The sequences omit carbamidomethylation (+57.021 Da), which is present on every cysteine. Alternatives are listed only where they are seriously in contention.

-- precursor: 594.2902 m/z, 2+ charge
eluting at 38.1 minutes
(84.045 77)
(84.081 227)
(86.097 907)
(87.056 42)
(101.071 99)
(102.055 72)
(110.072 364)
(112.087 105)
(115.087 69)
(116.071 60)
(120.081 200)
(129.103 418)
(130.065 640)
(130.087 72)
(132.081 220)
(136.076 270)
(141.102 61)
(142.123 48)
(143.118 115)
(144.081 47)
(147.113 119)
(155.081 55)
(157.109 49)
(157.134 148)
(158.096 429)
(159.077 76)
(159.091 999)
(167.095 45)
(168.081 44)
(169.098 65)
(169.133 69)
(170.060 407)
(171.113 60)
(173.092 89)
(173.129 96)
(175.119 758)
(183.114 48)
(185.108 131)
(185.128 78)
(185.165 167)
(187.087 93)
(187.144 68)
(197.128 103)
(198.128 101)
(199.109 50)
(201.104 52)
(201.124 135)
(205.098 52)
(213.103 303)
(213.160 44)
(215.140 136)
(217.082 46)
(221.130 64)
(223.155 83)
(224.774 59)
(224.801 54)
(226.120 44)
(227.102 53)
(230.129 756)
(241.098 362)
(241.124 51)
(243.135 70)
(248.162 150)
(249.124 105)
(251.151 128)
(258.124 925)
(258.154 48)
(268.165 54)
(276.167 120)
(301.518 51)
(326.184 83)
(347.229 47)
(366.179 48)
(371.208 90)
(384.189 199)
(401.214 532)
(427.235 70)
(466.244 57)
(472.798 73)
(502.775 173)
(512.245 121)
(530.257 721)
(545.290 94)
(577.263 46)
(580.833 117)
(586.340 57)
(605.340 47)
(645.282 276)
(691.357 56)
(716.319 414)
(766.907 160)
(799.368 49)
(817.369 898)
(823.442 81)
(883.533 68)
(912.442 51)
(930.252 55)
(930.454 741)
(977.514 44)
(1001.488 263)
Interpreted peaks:
175.119 → y1 +R
401.214 → y3 +PE
530.257 → y4 +E
645.282 → y5 +D
716.319 → y6 +A
817.369 → y7 +T
930.454 → y8 +L
1001.488 → y9 +A
258.124 → b2 +WA
371.208 → b3 +L
157.109 → y1-H2O
384.189 → y3-NH3
512.245 → y4-H2O
912.442 → y8-H2O
230.129 → a2
155.081 → TA-H2O internal
157.134 → AL-CO internal
173.092 → TA internal
185.128 → AL internal
187.144 → LT-CO internal
197.128 → LT-H2O internal
199.109 → EP-CO internal
215.140 → LT internal
227.102 → EP internal
84.045 → Imm-E-H2O
86.097 → Imm-L/I
102.055 → Imm-E
112.087 → Imm-R-NH3
159.091 → Imm-W
Shortlist:
1. WALTADEPER: 99%
Mods: none; Chemical formula: C52H78N14O18; Calculated mass: 1186.5619 Da; Error: +3.4 ppm; Intensity explained: 54%; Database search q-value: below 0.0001; Neutral mass: 1186.566 Da

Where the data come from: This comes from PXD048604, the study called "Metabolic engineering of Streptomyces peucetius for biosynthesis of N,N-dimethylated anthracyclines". Material from Streptomyces peucetius subsp. caesius was analysed. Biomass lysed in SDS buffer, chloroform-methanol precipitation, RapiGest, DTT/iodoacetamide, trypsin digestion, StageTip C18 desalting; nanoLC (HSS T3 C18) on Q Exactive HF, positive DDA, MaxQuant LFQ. The protease here was trypsin. Measured on Q Exactive HF (HCD).